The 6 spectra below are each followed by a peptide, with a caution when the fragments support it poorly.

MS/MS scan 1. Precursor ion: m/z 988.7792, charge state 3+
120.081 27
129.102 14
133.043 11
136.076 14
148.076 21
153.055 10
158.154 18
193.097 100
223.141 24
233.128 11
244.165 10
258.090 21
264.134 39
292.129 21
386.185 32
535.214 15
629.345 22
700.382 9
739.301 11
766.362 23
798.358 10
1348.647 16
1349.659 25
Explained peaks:
ion	m/z
y2	244.165
y5	629.345
y6	700.382
y12	1348.647
b2	292.129
b4	535.214
b6	739.301
y1-H2O	129.102
a1	193.097
a2	264.134
int PC[Carbamidomethyl]	258.090
int PC[Carbamidomethyl]K	386.185
F immonium	120.081
C(cam) immonium	133.043
Y immonium	136.076
y12 13C	1349.659
Putative peptide: [Carbamidomethyl]-YAQDFGVVEENC[Carbamidomethyl]FPYTATDAPC[Carbamidomethyl]KPK, 40%

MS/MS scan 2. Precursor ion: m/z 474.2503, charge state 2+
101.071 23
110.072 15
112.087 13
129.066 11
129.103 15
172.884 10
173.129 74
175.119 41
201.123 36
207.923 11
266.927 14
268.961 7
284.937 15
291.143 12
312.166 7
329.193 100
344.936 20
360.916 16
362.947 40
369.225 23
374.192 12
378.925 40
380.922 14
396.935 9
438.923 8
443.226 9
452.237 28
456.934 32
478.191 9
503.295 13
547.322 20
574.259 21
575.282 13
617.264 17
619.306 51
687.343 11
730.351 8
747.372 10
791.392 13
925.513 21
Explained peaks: -
Putative peptide: unidentified

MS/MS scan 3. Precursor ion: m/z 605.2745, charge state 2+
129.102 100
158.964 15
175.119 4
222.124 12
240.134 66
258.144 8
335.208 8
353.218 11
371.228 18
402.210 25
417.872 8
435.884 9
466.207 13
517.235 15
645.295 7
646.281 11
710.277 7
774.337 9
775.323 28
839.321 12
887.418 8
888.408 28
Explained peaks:
ion	m/z
y1	175.119
y4	466.207
y6	710.277
y7	839.321
b2	258.144
b3	371.228
y4-CH4SO	402.210
y5-CH4SO	517.235
y6-CH4SO	646.281
y7-CH4SO	775.323
y8-CH4SO	888.408
b2-H2O	240.134
b3-H2O	353.218
Putative peptide: EKIEEN[Deamidated]GSM[Oxidation]R, 98%
Explained intensity: 58%
Bonds covered: 5 of 9
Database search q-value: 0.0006

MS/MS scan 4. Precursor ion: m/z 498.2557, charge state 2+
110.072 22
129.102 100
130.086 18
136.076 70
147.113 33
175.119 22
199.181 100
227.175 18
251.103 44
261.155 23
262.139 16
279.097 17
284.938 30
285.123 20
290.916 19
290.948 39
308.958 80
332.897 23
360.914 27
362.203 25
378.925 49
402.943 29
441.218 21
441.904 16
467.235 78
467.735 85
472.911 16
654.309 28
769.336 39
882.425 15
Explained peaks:
ion	m/z
y1	147.113
y2	261.155
y3	362.203
y5	654.309
y6	769.336
y7	882.425
b2	227.175
y1-H2O	129.102
y1-NH3	130.086
a2	199.181
Y immonium	136.076
Putative peptide: LLDYQ[Deamidated]TNK, 95%
Explained intensity: 42%
Bonds covered: 6 of 7
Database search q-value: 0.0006

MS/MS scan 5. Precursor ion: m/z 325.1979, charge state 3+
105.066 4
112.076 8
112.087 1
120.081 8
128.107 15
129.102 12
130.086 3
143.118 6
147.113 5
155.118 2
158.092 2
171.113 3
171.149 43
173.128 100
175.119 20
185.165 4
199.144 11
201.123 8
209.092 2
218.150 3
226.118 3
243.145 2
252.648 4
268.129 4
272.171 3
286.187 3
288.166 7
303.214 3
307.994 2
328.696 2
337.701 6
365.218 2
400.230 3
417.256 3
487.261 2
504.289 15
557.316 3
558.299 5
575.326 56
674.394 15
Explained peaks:
ion	m/z
y1	175.119
y2	303.214
y3	417.256
y4	504.289
y4^2+	252.648
y5	575.326
y5^2+	288.166
y6	674.394
y6^2+	337.701
b2	201.123
y1-NH3	158.092
y2-NH3	286.187
y4-NH3	487.261
y5-H2O	557.316
y5-NH3	558.299
y6-H2O^2+	328.696
a2	173.128
int VA-CO	143.118
int VA	171.113
int VV-CO	171.149
int VV	199.144
int NK	243.145
R-NH3 immonium	112.087
Putative peptide: SIVVASNKR, 99%
Explained intensity: 80%
Bonds covered: 7 of 8
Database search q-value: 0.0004

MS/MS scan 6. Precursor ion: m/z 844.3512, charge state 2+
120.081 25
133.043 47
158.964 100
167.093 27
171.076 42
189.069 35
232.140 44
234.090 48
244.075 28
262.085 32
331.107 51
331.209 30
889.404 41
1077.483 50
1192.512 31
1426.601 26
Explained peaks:
ion	m/z
y2	232.140
y3	331.209
y7	889.404
y9	1077.483
y10	1192.512
y12	1426.601
b2	262.085
b2-H2O	244.075
b3-H2O	331.107
a1	133.043
a2	234.090
F immonium	120.081
Putative peptide: C[Carbamidomethyl]TSFDSTGFC[Carbamidomethyl]H[Carbamidomethyl]VGR, 40%

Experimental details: Material from Rattus norvegicus was analysed. Digestion was done with trypsin.